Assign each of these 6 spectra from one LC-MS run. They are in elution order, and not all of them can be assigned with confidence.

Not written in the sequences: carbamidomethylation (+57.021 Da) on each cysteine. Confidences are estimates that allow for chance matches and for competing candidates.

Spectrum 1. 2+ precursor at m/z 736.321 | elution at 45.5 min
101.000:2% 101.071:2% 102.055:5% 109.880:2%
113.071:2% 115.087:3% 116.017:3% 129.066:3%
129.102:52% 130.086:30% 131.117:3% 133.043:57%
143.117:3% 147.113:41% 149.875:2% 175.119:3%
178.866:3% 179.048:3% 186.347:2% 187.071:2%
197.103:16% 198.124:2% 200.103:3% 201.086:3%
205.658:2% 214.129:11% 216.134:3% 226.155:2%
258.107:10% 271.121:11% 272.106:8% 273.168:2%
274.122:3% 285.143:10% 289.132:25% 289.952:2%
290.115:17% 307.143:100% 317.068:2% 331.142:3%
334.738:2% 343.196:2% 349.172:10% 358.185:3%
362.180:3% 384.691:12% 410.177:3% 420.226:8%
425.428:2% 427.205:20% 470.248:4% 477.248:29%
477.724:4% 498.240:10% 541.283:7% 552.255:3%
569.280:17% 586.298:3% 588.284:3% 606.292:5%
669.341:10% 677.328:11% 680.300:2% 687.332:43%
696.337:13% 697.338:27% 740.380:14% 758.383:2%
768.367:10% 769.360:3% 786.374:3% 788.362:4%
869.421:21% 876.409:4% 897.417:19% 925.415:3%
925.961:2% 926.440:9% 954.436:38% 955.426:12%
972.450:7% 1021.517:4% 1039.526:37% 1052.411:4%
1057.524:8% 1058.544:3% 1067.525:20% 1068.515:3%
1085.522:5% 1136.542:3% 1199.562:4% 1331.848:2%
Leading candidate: GRSGS[+79.9663]AAQAEGLCK (95%)
Mods: phosphorylation on S5
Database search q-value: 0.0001
Order taken from the database: G1-R2, S3-G4, S5-Q8
Matched peaks: 147.11 = y1, 307.14 = y2, 420.23 = y3, 477.25 = y4, 606.29 = y5, 677.33 = y6, 214.13 = b2, 358.19 = b4, 1052.41 = b11, 129.10 = y1-H2O, 130.09 = y1-NH3, 289.13 = y2-H2O, 290.12 = y2-NH3, 588.28 = y5-H2O, 788.36 = y7-NH3, 197.10 = b2-NH3, 427.21 = b5-H3PO4, 498.24 = b6-H3PO4, 569.28 = b7-H3PO4, 285.14 = b7-H3PO4 2+, 697.34 = b8-H3PO4, 349.17 = b8-H3PO4 2+, 768.37 = b9-H3PO4, 384.69 = b9-H3PO4 2+, 897.42 = b10-H3PO4, 954.44 = b11-H3PO4, 477.72 = b11-H3PO4 2+, 1067.53 = b12-H3PO4, 273.17 = a3, 687.33 = p-H3PO4 2+, 187.07 = internal-EG, 200.10 = internal-AQ, 201.09 = internal-AE, 258.11 = internal-AEG, 274.12 = internal-LC, 331.14 = internal-GLC, 101.07 = imm Q, 102.06 = imm E, 133.04 = imm C(cam)

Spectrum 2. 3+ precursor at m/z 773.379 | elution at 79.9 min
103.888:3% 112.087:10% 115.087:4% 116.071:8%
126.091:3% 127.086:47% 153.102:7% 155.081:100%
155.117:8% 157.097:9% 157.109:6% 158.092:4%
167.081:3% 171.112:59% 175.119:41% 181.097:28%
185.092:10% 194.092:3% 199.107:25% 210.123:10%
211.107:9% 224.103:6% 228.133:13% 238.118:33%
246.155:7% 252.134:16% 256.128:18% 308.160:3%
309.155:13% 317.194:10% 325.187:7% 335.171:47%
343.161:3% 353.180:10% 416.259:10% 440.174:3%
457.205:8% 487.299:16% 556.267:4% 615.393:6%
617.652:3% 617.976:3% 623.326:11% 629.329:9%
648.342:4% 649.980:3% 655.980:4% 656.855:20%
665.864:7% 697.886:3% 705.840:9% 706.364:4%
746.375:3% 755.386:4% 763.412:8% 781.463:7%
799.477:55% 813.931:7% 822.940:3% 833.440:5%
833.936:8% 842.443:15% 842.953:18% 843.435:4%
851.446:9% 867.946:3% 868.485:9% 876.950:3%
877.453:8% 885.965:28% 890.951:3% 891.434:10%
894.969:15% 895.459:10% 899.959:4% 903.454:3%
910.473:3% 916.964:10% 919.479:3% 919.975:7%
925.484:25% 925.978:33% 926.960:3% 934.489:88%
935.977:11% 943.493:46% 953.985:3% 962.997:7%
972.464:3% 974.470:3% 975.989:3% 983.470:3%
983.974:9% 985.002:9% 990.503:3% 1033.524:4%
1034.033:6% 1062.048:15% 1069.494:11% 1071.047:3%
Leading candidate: PGPTPSGTNVGSSGRS[+79.9663]PSKAVAAR (95%)
Mods: phosphorylation on S16
Order taken from the database: P1-G2, P5-S6, G7-N9, G11-S16, P17-S18
Matched peaks: 175.12 = y1, 246.16 = y2, 317.19 = y3, 416.26 = y4, 487.30 = y5, 615.39 = y6, 799.48 = y8, 705.84 = y14 2+, 755.39 = y15 2+, 891.43 = y18 2+, 983.47 = y20 2+, 155.08 = b2, 252.13 = b3, 353.18 = b4, 157.11 = y1-H2O, 158.09 = y1-NH3, 781.46 = y8-H2O, 868.49 = y9-H3PO4, 656.86 = y14-H3PO4 2+, 746.38 = y15-H2O 2+, 763.41 = y16-H3PO4 2+, 813.93 = y17-H3PO4 2+, 842.44 = y18-H3PO4 2+, 885.97 = y19-H3PO4 2+, 934.49 = y20-H3PO4 2+, 974.47 = y20-H2O 2+, 985.00 = y21-H3PO4 2+, 1033.52 = y22-H3PO4 2+, 1062.05 = y23-H3PO4 2+, 335.17 = b4-H2O, 127.09 = a2, 325.19 = a4, 157.10 = internal-VG, 167.08 = internal-PS-H2O, 171.11 = internal-AV, 181.10 = internal-PT-H2O, 185.09 = internal-PS, 199.11 = internal-PT, 238.12 = internal-GPT-H2O, 256.13 = internal-GPT, 343.16 = internal-TPSG, 457.21 = internal-PSGTN, 556.27 = internal-PSGTNV, 112.09 = imm R-NH3, 842.95 = y18-H3PO4 2+ isotope, 1034.03 = y22-H3PO4 2+ isotope

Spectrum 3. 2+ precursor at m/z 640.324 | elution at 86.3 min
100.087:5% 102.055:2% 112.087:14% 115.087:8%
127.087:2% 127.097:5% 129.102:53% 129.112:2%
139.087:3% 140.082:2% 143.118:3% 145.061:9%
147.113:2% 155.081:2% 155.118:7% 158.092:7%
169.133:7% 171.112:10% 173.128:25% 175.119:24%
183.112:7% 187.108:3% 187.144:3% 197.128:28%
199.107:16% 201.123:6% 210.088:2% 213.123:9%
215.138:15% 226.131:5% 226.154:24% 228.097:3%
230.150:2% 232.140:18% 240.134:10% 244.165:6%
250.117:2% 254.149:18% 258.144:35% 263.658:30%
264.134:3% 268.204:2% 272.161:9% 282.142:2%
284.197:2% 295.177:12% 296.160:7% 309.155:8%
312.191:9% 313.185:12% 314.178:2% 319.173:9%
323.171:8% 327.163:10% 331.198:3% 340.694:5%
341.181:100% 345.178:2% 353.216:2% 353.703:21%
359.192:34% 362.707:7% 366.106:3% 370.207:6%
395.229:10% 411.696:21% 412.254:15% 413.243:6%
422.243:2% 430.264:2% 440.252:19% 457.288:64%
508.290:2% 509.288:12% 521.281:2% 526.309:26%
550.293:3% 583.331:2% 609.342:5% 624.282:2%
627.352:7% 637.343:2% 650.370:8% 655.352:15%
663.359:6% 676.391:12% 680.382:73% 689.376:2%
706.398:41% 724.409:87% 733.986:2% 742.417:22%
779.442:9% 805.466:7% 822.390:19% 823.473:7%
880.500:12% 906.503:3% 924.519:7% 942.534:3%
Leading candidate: SGLTVPTS[+79.9663]PKGR (99%)
Mods: phosphorylation on S8
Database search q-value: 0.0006
Order taken from the database: S1-G2, P6-T7, P9-K10
Matched peaks: 175.12 = y1, 232.14 = y2, 457.29 = y4, 624.28 = y5, 822.39 = y7, 411.70 = y7 2+, 145.06 = b2, 258.14 = b3, 359.19 = b4, 158.09 = y1-NH3, 526.31 = y5-H3PO4, 627.35 = y6-H3PO4, 724.41 = y7-H3PO4, 362.71 = y7-H3PO4 2+, 823.47 = y8-H3PO4, 924.52 = y9-H3PO4, 240.13 = b3-H2O, 341.18 = b4-H2O, 440.25 = b5-H2O, 230.15 = a3, 331.20 = a4, 143.12 = internal-GL-CO, 169.13 = internal-VP-CO, 171.11 = internal-GL, 173.13 = internal-TV-CO, 183.11 = internal-TV-H2O, 187.14 = internal-LT-CO, 197.13 = internal-VP, 199.11 = internal-PT, 201.12 = internal-TV, 215.14 = internal-LT, 226.15 = internal-PK, 254.15 = internal-GLT-H2O, 272.16 = internal-GLT, 366.11 = internal-PTS[+79.9663], 112.09 = imm R-NH3, 129.11 = imm R

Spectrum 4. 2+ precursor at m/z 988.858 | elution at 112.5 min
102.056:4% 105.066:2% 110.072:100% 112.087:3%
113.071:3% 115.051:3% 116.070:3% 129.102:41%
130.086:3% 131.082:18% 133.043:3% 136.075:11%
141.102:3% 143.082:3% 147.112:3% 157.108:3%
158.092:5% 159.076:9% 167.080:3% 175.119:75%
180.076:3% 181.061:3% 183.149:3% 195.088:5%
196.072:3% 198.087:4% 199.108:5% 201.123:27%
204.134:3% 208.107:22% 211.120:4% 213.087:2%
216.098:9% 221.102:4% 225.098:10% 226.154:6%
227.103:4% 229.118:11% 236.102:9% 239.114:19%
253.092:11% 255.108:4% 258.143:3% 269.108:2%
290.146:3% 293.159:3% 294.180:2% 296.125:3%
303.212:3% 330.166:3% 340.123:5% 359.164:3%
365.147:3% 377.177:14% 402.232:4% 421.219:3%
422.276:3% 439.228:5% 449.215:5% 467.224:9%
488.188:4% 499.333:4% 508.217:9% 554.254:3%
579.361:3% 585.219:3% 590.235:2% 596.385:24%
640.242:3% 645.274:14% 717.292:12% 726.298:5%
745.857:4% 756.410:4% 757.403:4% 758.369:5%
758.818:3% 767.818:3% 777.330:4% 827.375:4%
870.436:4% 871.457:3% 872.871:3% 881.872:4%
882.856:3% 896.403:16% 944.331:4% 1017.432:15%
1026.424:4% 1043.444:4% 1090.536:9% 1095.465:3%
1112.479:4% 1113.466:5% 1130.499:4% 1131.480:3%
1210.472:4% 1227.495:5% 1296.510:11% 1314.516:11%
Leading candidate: DLTHSDS[+79.9663]ESS[+79.9663]LHMSDR (45%) or DLTHS[+79.9663]DSESS[+79.9663]LHMSDR (25%) or DLTHSDS[+79.9663]ES[+79.9663]SLHMSDR (10%) or DLTHSDSES[+79.9663]S[+79.9663]LHMSDR (10%)
Matched peaks (top candidate): 175.12 = y1, 290.15 = y2, 377.18 = y3, 508.22 = y4, 645.27 = y5, 229.12 = b2, 330.17 = b3, 467.22 = b4, 554.25 = b5, 157.11 = y1-H2O, 158.09 = y1-NH3, 359.16 = y3-H2O, 827.38 = y7-H3PO4, 449.22 = b4-H2O, 201.12 = a2, 439.23 = a4, 340.12 = internal-HSD, 102.06 = imm E, 110.07 = imm H, 112.09 = imm R-NH3

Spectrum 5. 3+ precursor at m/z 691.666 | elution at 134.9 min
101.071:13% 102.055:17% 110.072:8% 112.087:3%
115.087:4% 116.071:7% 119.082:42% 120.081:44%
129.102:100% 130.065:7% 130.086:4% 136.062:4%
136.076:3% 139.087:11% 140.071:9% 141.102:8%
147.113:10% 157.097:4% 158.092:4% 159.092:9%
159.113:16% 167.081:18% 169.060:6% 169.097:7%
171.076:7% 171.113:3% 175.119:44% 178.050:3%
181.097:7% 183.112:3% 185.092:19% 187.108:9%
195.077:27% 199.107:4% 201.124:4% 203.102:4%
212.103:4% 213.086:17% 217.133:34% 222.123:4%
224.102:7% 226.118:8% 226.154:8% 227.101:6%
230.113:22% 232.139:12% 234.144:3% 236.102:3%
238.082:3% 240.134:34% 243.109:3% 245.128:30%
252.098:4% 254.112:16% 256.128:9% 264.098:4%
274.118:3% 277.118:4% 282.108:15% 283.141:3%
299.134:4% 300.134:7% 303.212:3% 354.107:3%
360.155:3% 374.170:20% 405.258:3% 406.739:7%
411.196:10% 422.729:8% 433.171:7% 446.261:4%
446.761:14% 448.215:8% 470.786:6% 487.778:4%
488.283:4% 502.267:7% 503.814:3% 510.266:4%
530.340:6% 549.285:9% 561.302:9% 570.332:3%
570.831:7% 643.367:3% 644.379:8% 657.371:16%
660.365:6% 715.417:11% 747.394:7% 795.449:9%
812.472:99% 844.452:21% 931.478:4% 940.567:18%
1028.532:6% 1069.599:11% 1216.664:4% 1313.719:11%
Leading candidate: TQS[+79.9663]TFDPFEKPANQVKR (85%) or TQST[+79.9663]FDPFEKPANQVKR (10%)
Mods: phosphorylation on S3
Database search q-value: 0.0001
Order taken from the database: T1-Q2, S3-D6, Q14-V15
Matched peaks (top candidate): 175.12 = y1, 303.21 = y2, 530.34 = y4, 644.38 = y5, 715.42 = y6, 812.47 = y7, 406.74 = y7 2+, 940.57 = y8, 470.79 = y8 2+, 1069.60 = y9, 1216.66 = y10, 1313.72 = y11, 657.37 = y11 2+, 230.11 = b2, 158.09 = y1-NH3, 795.45 = y7-NH3, 212.10 = b2-H2O, 213.09 = b2-NH3, 299.13 = b3-H3PO4, 283.14 = internal-PAN, 360.16 = internal-FDP, 374.17 = internal-PFE, 411.20 = internal-PANQ, 502.27 = internal-PFEK, 510.27 = internal-PANQV, 101.07 = imm Q, 102.06 = imm E, 112.09 = imm R-NH3, 120.08 = imm F

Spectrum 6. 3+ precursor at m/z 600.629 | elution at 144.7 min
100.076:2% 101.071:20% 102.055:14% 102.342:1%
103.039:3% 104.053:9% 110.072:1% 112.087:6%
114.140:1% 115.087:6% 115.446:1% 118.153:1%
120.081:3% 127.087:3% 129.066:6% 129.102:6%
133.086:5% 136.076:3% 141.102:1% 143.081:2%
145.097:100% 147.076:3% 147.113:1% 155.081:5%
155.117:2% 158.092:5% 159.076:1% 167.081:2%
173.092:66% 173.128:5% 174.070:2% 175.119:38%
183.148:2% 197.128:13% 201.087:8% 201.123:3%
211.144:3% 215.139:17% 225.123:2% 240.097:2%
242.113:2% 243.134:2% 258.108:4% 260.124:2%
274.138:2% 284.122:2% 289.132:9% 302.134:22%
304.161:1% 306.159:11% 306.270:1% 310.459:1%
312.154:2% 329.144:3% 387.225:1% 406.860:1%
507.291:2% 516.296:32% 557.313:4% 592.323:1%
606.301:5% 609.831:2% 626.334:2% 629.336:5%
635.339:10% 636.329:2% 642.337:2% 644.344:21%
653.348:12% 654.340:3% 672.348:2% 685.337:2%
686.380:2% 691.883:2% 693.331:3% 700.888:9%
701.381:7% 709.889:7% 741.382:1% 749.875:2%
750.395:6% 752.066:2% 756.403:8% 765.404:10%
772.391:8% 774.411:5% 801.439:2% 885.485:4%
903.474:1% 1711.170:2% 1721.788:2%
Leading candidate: TAEISSTALRSS[+79.9663]PIMR (80%) or TAEISSTALRS[+79.9663]SPIMR (15%)
Matched peaks (top candidate): 175.12 = y1, 306.16 = y2, 516.30 = y4, 606.30 = y10 2+, 693.33 = y12 2+, 749.88 = y13 2+, 173.09 = b2, 302.13 = b3, 158.09 = y1-NH3, 289.13 = y2-NH3, 672.35 = y6-H3PO4, 557.31 = y10-H3PO4 2+, 644.34 = y12-H3PO4 2+, 700.89 = y13-H3PO4 2+, 765.40 = y14-H3PO4 2+, 155.08 = b2-H2O, 284.12 = b3-H2O, 642.34 = b13-H3PO4 2+, 145.10 = a2, 274.14 = a3, 173.13 = internal-IS-CO, 183.15 = internal-PI-CO, 201.09 = internal-AE, 201.12 = internal-IS, 211.14 = internal-PI, 215.14 = internal-EI-CO, 225.12 = internal-EI-H2O, 242.11 = internal-STA-H2O, 243.13 = internal-EI, 260.12 = internal-STA, 102.06 = imm E, 104.05 = imm M, 112.09 = imm R-NH3

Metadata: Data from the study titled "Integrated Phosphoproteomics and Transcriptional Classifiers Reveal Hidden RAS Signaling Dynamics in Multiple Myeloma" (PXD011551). The material is from Homo sapiens. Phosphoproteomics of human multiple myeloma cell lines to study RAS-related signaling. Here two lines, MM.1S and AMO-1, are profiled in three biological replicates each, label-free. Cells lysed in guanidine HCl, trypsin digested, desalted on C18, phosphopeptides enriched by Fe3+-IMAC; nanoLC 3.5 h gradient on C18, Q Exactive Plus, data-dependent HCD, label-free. Sample details: health: multiple myeloma; strain: MM.1S; extract: phosphopeptide enrichment (Fe3+-IMAC). Enzyme: trypsin. Fragment spectra were generated by HCD and measured on Q Exactive Plus.